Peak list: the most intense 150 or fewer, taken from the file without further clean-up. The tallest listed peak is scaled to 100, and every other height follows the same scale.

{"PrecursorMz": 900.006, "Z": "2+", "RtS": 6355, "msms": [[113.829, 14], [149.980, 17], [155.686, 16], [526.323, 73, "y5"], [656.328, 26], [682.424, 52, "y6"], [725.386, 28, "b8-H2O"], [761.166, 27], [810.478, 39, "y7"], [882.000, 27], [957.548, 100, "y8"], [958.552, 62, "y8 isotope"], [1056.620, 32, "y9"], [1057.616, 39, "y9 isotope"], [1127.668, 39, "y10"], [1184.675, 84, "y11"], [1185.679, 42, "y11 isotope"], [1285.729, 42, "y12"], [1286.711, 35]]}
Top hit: ALESLTGAVFQRPPLIS (confidence 99%)
Modified residues: none
Formula: C82H135N21O24
Matched intensity: 80%
Bond coverage: 8 of 16
Measured neutral mass: 1797.997 Da
Termini: one end was not made by the enzyme

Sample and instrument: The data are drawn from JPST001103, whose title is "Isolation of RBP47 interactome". The sample comes from Arabidopsis thaliana. The study asks whether the stress granule protein TSN acts as a scaffold for stress granule composition in Arabidopsis. GFP-RBP47 protein complexes were immunoprecipitated from leaves of wild-type and tsn1 tsn2 double knockout plants under normal (23°C) or heat stress (39°C, 60 min) conditions. Free-GFP plants were the control, with two biological replicates. Digestion enzyme: trypsin. Recorded on LTQ Orbitrap.